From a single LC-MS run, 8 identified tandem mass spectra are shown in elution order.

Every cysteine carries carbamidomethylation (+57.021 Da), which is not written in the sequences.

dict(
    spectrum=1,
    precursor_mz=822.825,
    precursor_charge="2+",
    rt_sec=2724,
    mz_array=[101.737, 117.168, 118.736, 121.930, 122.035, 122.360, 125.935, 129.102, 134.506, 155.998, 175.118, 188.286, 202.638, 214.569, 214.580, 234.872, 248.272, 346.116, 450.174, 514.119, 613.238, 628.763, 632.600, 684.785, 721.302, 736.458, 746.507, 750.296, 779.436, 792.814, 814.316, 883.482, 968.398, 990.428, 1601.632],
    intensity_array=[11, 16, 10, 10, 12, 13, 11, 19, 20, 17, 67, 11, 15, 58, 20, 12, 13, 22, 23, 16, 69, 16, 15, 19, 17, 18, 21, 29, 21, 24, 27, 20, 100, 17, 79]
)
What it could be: {"CGQCK[Acetyl]FAHYCDR picked at isotope +1": "very strong"}
Taxon: Mus musculus
Assignments: 175.118 -> y(1), 450.174 -> y(3), 613.238 -> y(4), 750.296 -> y(5), 968.398 -> y(7), 346.116 -> b(3)

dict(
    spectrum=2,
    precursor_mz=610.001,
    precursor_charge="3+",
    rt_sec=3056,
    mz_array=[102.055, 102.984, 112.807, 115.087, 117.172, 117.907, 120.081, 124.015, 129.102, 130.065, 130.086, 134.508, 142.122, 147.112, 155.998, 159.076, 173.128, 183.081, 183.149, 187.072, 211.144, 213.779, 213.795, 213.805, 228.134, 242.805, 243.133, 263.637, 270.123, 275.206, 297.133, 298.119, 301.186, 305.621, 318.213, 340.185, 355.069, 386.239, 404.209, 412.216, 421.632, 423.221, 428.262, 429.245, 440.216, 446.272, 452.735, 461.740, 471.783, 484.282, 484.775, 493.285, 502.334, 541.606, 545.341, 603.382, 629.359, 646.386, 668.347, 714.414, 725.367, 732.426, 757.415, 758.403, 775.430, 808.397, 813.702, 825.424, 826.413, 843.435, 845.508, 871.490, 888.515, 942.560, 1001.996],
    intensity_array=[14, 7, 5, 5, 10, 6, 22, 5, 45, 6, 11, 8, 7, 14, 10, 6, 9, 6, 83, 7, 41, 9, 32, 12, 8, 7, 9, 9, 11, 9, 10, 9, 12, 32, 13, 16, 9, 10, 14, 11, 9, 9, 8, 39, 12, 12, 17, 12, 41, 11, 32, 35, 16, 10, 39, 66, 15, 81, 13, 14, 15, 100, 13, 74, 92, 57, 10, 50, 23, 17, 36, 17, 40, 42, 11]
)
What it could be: {"QWKIEGTPLETVQK[Carbamyl]K": "strong"}
Taxon: Mus musculus
Assignments: 147.112 -> y(1), 318.213 -> y(2), 446.272 -> y(3), 545.341 -> y(4), 646.386 -> y(5), 775.430 -> y(6), 888.515 -> y(7), 493.285 -> y(8)^2, 843.435 -> b(7), 129.102 -> y(1)-H2O, 130.086 -> y(1)-NH3, 301.186 -> y(2)-NH3, 428.262 -> y(3)-H2O, 429.245 -> y(3)-NH3, 629.359 -> y(5)-NH3, 757.415 -> y(6)-H2O, 758.403 -> y(6)-NH3, 871.490 -> y(7)-NH3, 484.282 -> y(8)-H2O^2, 484.775 -> y(8)-NH3^2, 297.133 -> b(2)-H2O, 298.119 -> b(2)-NH3, 725.367 -> b(6)-NH3, 825.424 -> b(7)-H2O, 826.413 -> b(7)-NH3, 461.740 -> b(8)-H2O^2, 159.076 -> internal GT, 183.149 -> internal PL-CO, 187.072 -> internal EG, 211.144 -> internal PL, 228.134 -> internal VQ, 243.133 -> internal IE, 340.185 -> internal PLE, 102.055 -> imm E

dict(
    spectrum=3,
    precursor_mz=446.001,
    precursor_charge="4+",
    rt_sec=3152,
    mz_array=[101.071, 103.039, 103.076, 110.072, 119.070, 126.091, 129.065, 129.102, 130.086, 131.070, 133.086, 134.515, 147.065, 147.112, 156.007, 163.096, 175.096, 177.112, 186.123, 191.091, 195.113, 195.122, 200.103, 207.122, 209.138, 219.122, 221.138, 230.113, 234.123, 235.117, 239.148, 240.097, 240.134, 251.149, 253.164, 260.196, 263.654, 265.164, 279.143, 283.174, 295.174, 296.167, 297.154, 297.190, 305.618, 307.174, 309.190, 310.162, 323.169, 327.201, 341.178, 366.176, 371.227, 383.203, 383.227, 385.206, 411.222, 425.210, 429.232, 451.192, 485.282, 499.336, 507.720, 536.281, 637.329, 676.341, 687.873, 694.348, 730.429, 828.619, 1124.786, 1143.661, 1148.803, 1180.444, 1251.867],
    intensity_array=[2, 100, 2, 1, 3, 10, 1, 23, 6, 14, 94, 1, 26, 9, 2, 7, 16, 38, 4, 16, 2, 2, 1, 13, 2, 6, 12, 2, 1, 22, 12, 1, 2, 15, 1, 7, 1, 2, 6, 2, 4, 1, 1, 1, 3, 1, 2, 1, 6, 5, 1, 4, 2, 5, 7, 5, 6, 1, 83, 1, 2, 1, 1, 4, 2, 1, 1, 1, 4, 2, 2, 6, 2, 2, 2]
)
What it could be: {"LHDK[Acetyl]TGVEKDEIILK picked at isotope +1": "strong"}
Taxon: Mus musculus
Assignments: 147.112 -> y(1), 260.196 -> y(2), 730.429 -> y(6), 1143.661 -> y(10), 251.149 -> b(2), 366.176 -> b(3), 536.281 -> b(4), 637.329 -> b(5), 694.348 -> b(6), 129.102 -> y(1)-H2O, 130.086 -> y(1)-NH3, 485.282 -> y(8)-H2O^2, 310.162 -> b(5)-H2O^2, 676.341 -> b(6)-H2O, 110.072 -> imm H, 126.091 -> imm K(ac)-NH3

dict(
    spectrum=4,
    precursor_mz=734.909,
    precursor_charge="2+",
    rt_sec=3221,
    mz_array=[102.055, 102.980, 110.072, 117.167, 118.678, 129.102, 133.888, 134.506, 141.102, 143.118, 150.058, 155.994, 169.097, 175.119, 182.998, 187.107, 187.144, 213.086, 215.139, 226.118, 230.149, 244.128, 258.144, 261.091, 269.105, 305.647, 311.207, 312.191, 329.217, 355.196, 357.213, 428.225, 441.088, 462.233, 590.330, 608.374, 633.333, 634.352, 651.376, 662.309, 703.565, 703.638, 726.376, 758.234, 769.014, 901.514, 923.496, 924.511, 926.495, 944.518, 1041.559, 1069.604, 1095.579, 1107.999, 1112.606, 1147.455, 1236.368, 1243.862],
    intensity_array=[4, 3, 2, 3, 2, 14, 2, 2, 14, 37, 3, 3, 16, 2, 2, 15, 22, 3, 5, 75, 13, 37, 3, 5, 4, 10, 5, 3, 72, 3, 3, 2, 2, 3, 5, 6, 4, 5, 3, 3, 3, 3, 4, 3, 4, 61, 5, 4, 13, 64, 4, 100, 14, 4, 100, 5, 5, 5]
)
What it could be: {"VSGIPAPTLK[Carbamyl]WEK": "strong"}
Taxon: Mus musculus
Assignments: 462.233 -> y(3), 633.333 -> y(4), 944.518 -> y(7), 1112.606 -> y(9), 187.107 -> b(2), 244.128 -> b(3), 357.213 -> b(4), 129.102 -> y(1)-H2O, 258.144 -> y(2)-H2O, 1095.579 -> y(9)-NH3, 169.097 -> b(2)-H2O, 226.118 -> b(3)-H2O, 329.217 -> a(4), 187.144 -> internal TL-CO, 215.139 -> internal TL, 312.191 -> internal PTL, 355.196 -> internal SGIP, 651.376 -> internal PAPTLK[Carbamyl], 102.055 -> imm E

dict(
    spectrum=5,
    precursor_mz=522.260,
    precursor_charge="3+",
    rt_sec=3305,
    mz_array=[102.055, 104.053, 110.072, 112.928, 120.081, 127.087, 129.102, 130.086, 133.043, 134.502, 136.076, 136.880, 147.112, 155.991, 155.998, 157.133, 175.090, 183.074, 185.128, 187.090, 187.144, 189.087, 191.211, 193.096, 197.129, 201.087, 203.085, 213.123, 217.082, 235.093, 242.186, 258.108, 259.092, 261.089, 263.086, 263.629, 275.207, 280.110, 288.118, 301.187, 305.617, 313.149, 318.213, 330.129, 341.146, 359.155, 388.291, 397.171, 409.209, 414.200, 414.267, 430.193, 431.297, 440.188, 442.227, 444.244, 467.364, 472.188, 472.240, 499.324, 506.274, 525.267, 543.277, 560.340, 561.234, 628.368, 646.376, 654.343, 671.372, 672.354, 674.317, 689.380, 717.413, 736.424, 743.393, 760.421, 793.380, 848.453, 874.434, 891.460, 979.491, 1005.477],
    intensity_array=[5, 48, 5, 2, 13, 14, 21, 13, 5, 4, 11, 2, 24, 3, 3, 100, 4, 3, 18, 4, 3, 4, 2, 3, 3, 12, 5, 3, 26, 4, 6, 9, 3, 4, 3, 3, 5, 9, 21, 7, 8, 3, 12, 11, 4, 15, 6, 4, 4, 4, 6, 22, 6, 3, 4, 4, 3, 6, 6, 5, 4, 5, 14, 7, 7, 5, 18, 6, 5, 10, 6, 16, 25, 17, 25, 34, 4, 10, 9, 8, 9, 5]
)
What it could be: {"AITDAAMMAEELK[Carbamyl]K": "strong"}
Assignments: 147.112 -> y(1), 318.213 -> y(2), 431.297 -> y(3), 560.340 -> y(4), 689.380 -> y(5), 760.421 -> y(6), 891.460 -> y(7), 185.128 -> b(2), 472.240 -> b(5), 543.277 -> b(6), 674.317 -> b(7), 129.102 -> y(1)-H2O, 130.086 -> y(1)-NH3, 301.187 -> y(2)-NH3, 414.267 -> y(3)-NH3, 671.372 -> y(5)-H2O, 672.354 -> y(5)-NH3, 743.393 -> y(6)-NH3, 874.434 -> y(7)-NH3, 1005.477 -> y(8)-NH3, 525.267 -> b(6)-H2O, 157.133 -> a(2), 444.244 -> a(5), 175.090 -> internal AM-CO, 189.087 -> internal TD-CO, 201.087 -> internal AE, 203.085 -> internal AM, 217.082 -> internal TD, 235.093 -> internal MM-CO, 258.108 -> internal DAA, 259.092 -> internal EE, 263.086 -> internal MM, 288.118 -> internal TDA, 330.129 -> internal AEE, 359.155 -> internal TDAA, 102.055 -> imm E, 104.053 -> imm M

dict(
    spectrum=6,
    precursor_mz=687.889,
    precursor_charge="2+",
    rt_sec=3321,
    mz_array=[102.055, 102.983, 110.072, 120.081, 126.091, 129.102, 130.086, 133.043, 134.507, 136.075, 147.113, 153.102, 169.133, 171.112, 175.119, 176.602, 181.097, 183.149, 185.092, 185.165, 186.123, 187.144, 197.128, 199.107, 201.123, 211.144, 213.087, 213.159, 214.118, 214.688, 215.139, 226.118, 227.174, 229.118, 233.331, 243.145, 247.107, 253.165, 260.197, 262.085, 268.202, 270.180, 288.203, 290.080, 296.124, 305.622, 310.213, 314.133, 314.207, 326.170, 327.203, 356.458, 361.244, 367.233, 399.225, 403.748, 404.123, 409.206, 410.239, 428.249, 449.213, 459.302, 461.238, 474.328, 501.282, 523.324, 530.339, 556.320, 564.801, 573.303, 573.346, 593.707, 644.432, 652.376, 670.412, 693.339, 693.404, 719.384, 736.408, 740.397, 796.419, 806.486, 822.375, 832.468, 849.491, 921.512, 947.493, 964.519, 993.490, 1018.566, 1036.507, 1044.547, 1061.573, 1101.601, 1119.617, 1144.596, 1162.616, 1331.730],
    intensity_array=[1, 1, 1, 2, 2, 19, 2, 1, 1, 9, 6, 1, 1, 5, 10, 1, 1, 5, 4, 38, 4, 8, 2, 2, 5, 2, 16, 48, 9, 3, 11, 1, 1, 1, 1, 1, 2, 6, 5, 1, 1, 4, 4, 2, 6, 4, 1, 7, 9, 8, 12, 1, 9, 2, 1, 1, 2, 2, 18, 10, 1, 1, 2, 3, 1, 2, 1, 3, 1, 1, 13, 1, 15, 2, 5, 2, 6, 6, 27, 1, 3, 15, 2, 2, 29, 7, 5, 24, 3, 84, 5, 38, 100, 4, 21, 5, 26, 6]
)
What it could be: {"VLTPDLYNK[Carbamyl]LR": "strong"}
Taxon: Mus musculus
Assignments: 175.119 -> y(1), 288.203 -> y(2), 459.302 -> y(3), 573.346 -> y(4), 736.408 -> y(5), 849.491 -> y(6), 964.519 -> y(7), 1061.573 -> y(8), 1162.616 -> y(9), 213.159 -> b(2), 314.207 -> b(3), 556.320 -> y(4)-NH3, 719.384 -> y(5)-NH3, 832.468 -> y(6)-NH3, 947.493 -> y(7)-NH3, 1044.547 -> y(8)-NH3, 573.303 -> y(9)-NH3^2, 185.165 -> a(2), 171.112 -> internal TP-CO, 181.097 -> internal TP-H2O, 185.092 -> internal PD-CO, 187.144 -> internal LT-CO, 197.128 -> internal LT-H2O, 199.107 -> internal TP, 201.123 -> internal DL-CO, 213.087 -> internal PD, 215.139 -> internal LT, 229.118 -> internal DL, 296.124 -> internal TPD-H2O, 314.133 -> internal TPD, 326.170 -> internal PDL, 449.213 -> internal YNK[Carbamyl], 136.075 -> imm Y

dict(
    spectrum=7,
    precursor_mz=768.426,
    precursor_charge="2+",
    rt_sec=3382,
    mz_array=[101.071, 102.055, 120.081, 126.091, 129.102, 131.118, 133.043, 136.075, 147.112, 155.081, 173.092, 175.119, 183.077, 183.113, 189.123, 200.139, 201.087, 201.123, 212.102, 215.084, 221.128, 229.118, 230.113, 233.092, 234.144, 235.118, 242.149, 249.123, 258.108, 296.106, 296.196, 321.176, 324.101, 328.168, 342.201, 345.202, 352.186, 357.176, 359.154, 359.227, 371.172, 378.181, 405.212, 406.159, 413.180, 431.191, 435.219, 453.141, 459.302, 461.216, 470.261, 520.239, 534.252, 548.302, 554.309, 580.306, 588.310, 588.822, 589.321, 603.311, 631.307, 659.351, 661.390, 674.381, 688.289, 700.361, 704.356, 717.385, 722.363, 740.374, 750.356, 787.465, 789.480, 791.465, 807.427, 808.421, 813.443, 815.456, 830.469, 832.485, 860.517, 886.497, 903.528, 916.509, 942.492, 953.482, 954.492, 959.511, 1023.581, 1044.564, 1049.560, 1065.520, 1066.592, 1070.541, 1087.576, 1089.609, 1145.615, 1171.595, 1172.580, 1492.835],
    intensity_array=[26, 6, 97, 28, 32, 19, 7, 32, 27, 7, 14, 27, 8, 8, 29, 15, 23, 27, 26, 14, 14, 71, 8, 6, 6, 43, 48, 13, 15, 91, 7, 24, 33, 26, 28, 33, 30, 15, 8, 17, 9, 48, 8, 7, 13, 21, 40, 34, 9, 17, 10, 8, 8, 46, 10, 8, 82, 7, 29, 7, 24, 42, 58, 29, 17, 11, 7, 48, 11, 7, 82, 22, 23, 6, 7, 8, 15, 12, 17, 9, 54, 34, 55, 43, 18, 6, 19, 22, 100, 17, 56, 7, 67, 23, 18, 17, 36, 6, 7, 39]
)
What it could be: {"LDLQYAK[Carbamyl]LLNSSK": "strong"}
Taxon: Mus musculus
Assignments: 147.112 -> y(1), 234.144 -> y(2), 321.176 -> y(3), 435.219 -> y(4), 548.302 -> y(5), 661.390 -> y(6), 832.485 -> y(7), 903.528 -> y(8), 1066.592 -> y(9), 229.118 -> b(2), 342.201 -> b(3), 470.261 -> b(4), 704.356 -> b(6), 129.102 -> y(1)-H2O, 815.456 -> y(7)-NH3, 886.497 -> y(8)-NH3, 1049.560 -> y(9)-NH3, 588.822 -> y(10)-H2O^2, 201.123 -> a(2), 357.176 -> internal DLQ, 405.212 -> internal LQY, 520.239 -> internal DLQY, 101.071 -> imm Q, 136.075 -> imm Y

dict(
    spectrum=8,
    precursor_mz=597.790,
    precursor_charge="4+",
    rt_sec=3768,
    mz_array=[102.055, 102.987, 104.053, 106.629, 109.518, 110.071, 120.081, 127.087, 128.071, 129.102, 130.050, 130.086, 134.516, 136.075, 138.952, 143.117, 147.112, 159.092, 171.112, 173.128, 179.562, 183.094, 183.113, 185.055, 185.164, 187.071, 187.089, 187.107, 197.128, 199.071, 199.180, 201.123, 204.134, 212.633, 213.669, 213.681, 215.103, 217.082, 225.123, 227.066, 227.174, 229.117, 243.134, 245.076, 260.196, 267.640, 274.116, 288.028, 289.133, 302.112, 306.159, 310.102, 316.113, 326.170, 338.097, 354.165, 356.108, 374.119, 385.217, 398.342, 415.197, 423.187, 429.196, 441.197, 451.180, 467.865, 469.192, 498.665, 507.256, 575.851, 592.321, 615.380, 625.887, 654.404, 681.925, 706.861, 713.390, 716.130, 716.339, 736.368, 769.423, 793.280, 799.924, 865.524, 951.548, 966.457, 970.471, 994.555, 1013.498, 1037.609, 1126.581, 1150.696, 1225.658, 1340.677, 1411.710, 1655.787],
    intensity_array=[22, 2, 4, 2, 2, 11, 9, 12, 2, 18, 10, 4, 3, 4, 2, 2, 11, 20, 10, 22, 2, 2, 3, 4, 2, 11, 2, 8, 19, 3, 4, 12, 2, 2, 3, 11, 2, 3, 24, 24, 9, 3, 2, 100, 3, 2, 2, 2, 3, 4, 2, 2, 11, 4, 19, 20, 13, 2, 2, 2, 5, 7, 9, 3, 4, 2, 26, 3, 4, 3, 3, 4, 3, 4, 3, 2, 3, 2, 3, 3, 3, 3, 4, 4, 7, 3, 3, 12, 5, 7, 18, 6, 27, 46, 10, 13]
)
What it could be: {"IDWFK[Acetyl]DEADVLEDDRTHIK picked at isotope +1": "very strong"}
Taxon: Mus musculus
Assignments: 147.112 -> y(1), 260.196 -> y(2), 654.404 -> y(5), 769.423 -> y(6), 385.217 -> y(6)^2, 1013.498 -> y(8), 507.256 -> y(8)^2, 1126.581 -> y(9), 1225.658 -> y(10), 1340.677 -> y(11), 1411.710 -> y(12), 1655.787 -> y(14), 229.117 -> b(2), 415.197 -> b(3), 129.102 -> y(1)-H2O, 130.086 -> y(1)-NH3, 201.123 -> a(2), 316.113 -> internal DEA, 102.055 -> imm E, 110.071 -> imm H, 120.081 -> imm F, 143.117 -> imm K(ac), 159.092 -> imm W

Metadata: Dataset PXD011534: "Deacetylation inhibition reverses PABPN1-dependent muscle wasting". Sample source (organism): Mus musculus. Muscle protein reduced (DTT), alkylated (IAA), trypsin-digested; acetyl-lysine peptides enriched with PTMScan immunoaffinity beads, C18 cleanup; one-hour gradient on Q Exactive HF, technical duplicates. Sample details: genotype: PABPN1 knockdown (shRNA); extract: acetyl-lysine peptide enrichment. The digesting enzyme was trypsin.